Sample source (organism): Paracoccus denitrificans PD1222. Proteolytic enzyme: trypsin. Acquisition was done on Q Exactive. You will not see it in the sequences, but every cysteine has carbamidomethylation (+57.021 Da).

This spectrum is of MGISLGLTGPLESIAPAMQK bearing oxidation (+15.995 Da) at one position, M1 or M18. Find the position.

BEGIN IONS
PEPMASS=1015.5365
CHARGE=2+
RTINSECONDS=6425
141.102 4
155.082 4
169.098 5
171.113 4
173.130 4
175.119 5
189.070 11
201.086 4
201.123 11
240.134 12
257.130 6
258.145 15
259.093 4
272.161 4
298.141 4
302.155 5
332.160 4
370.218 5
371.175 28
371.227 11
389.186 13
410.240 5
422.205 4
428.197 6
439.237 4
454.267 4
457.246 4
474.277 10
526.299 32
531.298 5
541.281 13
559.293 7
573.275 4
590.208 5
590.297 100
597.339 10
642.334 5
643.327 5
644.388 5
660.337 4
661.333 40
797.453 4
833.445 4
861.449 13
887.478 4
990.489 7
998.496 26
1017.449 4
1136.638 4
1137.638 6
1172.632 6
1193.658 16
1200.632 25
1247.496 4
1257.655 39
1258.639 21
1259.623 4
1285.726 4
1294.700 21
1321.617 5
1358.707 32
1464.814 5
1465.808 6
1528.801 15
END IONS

Take y5 at 590.297, y6 at 661.333 and y12 at 1257.655: this evidence fits M18 and not M1. The answer is M18, corresponding to MGISLGLTGPLESIAPAM[+15.9949]QK.

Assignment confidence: 99%
Peak annotations: 141.102 [internal-AP-28] | 155.082 [internal-GP] | 169.098 [internal-AP] | 171.113 [internal-GI] | 173.130 [internal-IS-28] | 189.070 [b2] | 201.123 [internal-IS] | 240.134 [internal-APA] | 258.145 [y2-17] | 272.161 [internal-GLT] | 302.155 [b3] | 371.175 [b4-18] | 371.227 [internal-GISL] | 389.186 [b4] | 422.205 [y3] | 526.299 [y5-64] | 531.298 [a6] | 541.281 [b6-18] | 559.293 [b6] | 573.275 [y5-17] | 590.297 [y5] | 597.339 [y6-64] | 661.333 [y6] | 797.453 [y8-64] | 861.449 [y8] | 990.489 [y9] | 1136.638 [y11-64] | 1137.638 [y11-64 13C] | 1193.658 [y12-64] | 1200.632 [y11] | 1257.655 [y12] | 1294.700 [y13-64] | 1358.707 [y13] | 1464.814 [y15-64] | 1465.808 [y15-64 13C] | 1528.801 [y15]